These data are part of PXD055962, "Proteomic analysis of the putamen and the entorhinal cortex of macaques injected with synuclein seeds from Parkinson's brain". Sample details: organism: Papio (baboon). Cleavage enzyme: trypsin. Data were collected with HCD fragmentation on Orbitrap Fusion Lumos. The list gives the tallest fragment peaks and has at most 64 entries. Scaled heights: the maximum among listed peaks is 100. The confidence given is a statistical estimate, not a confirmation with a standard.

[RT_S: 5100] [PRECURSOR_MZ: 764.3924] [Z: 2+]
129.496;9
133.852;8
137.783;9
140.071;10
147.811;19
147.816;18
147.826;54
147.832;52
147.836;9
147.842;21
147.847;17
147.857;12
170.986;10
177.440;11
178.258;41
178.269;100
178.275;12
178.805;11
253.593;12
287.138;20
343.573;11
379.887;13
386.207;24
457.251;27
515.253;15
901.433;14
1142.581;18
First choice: (+42.01)-PFVELDTNLPANR
Estimated probability: 0.90
Modified residues: acetylation on the N-terminus | Chemical formula: C68H106N18O22 | Precursor error: -1.7 ppm | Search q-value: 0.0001 | Neutral mass: 1526.770 Da | Order not fixed by the main ion series: L5-L9, P10-R13
Ions assigned:
m/z 140.071: b1
m/z 287.138: b2
m/z 386.207: b3
m/z 457.251: y4
m/z 515.253: b4
m/z 1142.581: y10